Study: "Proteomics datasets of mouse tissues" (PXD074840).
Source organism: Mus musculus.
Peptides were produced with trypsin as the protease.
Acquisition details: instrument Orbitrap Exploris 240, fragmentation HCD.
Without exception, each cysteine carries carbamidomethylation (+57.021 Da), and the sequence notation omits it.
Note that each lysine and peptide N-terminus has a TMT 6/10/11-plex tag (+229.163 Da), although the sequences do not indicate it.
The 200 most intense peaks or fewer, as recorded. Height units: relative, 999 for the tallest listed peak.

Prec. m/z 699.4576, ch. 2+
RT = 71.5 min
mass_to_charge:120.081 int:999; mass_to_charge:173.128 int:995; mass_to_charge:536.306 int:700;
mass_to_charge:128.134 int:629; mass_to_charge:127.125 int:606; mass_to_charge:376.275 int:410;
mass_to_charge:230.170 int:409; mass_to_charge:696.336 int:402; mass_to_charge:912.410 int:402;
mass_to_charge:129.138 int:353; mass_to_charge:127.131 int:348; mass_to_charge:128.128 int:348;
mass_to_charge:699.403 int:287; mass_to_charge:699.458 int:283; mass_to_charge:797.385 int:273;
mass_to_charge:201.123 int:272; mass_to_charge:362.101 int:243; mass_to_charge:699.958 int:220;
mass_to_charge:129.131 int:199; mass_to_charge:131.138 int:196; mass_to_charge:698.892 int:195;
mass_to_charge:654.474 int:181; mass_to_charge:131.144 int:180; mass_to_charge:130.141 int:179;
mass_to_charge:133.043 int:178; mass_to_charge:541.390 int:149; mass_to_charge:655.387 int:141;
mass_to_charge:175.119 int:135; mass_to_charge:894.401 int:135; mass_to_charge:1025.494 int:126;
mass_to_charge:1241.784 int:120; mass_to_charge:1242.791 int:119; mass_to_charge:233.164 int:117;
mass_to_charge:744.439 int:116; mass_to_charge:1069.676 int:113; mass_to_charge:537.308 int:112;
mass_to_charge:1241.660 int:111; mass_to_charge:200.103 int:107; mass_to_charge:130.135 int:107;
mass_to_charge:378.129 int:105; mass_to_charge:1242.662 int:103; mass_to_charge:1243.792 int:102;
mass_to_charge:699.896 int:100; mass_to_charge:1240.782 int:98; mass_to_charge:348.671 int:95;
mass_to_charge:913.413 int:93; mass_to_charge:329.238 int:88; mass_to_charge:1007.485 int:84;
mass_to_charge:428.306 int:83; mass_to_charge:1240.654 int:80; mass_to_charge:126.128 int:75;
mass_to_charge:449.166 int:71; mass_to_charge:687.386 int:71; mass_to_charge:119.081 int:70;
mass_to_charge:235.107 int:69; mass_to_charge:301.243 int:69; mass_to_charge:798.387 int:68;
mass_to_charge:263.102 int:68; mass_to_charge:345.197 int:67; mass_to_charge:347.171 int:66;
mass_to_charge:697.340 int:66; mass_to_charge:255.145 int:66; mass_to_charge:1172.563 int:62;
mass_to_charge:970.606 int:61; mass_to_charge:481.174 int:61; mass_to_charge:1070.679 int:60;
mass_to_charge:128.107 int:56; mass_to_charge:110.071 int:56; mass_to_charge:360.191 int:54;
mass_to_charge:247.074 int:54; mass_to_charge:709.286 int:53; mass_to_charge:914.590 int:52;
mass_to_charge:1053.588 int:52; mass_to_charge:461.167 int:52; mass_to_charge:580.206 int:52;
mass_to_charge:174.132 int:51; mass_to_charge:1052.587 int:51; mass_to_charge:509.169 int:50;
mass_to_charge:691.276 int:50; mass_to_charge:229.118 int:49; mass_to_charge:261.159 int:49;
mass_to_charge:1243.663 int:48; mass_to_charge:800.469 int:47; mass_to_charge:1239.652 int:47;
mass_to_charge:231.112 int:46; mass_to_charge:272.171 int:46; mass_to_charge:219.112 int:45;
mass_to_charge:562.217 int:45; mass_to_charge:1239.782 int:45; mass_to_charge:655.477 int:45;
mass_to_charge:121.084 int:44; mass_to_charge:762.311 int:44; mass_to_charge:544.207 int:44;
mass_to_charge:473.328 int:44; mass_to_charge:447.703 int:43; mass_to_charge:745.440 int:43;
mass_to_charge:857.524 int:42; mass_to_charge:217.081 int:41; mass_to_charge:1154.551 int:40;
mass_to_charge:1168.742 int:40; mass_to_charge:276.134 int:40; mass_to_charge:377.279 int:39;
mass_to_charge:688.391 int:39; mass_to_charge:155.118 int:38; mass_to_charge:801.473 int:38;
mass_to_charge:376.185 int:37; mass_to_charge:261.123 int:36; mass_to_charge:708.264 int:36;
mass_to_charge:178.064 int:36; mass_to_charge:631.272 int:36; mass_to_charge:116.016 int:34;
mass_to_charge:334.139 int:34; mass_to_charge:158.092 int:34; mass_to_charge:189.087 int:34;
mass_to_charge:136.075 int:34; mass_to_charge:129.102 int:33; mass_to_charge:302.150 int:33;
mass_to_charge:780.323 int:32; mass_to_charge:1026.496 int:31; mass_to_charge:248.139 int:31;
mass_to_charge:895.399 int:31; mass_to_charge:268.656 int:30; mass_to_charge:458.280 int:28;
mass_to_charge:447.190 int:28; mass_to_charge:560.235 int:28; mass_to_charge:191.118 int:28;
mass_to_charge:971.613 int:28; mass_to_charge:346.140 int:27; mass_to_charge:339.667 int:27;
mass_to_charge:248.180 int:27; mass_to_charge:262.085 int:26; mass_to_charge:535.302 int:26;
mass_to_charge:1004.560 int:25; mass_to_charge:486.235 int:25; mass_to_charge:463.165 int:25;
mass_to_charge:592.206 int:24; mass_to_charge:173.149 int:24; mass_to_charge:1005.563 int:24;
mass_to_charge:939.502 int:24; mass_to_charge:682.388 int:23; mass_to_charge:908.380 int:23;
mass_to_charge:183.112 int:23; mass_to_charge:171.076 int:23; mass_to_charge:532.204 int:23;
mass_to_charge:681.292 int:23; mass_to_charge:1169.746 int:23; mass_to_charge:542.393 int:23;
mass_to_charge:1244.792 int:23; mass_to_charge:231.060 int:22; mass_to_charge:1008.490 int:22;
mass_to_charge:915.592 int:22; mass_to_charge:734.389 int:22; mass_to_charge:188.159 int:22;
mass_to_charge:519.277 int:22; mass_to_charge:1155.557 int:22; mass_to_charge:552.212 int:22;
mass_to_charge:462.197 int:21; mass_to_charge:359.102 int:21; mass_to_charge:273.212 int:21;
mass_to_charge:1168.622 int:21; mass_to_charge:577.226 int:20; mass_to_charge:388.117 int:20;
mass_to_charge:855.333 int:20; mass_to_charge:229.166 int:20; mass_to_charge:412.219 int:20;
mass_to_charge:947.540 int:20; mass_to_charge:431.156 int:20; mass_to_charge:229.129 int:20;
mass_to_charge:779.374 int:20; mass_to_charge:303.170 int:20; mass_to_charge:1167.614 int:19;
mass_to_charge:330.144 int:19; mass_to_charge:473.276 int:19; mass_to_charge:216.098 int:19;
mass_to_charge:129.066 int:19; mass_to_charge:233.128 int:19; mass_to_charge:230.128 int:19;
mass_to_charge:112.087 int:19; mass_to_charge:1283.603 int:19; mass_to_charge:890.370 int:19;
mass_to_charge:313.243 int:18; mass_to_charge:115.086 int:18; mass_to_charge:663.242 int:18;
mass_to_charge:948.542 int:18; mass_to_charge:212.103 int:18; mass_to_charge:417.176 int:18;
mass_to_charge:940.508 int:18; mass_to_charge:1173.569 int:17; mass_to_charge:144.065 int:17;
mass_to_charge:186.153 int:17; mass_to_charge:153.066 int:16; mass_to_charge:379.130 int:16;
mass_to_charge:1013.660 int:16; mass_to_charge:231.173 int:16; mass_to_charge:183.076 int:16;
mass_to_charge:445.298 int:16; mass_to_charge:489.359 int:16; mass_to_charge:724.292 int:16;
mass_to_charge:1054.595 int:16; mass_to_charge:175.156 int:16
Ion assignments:
  175.119 y1 +R
  272.171 y2 +P
  744.439 y6
  857.524 y7 +I
  970.606 y8 +L
  1069.676 y9 +V
  329.238 b1 +V
  428.306 b2 +V
  541.390 b3 +L
  654.474 b4 +I
  914.590 b6 +PY
  1013.660 b7 +V
  158.092 y1-NH3
  255.145 y2-NH3
  301.243 a1
  699.458 parent++
  112.087 imm(R-NH3)
  136.075 imm(Y)
  230.170 intact tag
  126.128 reporter ion
  127.125 reporter ion
  127.131 reporter ion
  128.128 reporter ion
  128.134 reporter ion
  129.131 reporter ion
  129.138 reporter ion
  130.135 reporter ion
  130.141 reporter ion
  131.138 reporter ion
  131.144 reporter ion
  231.173 intact tag iso1
  542.393 b3 iso1
  655.477 b4 iso1
  699.958 parent++ iso1
  745.440 y6 iso1
  915.592 b6 iso1
  971.613 y8 iso1
  1070.679 y9 iso1
Suggested sequence: VVLIPYVLPR
Posterior probability: 0.90
Not ruled out: n/a
Mods: only the fixed ones | Formula: C66[13C]4H117N14[15N]O14 | Calculated mass: 1396.9009 Da | Mass error: -0.2 ppm | Protein: Acetoacetyl-CoA synthetase (Aacs, Q9D2R0) | Location: 236-245 | Residues whose order the peaks leave open: P5-Y6
Apparently also in the isolation window: DLTQLFGFAR [z=2] - b2 458.280, b4 687.386, b5 800.469, y8 939.502, b6 947.540, b7 1004.560, y9 1052.587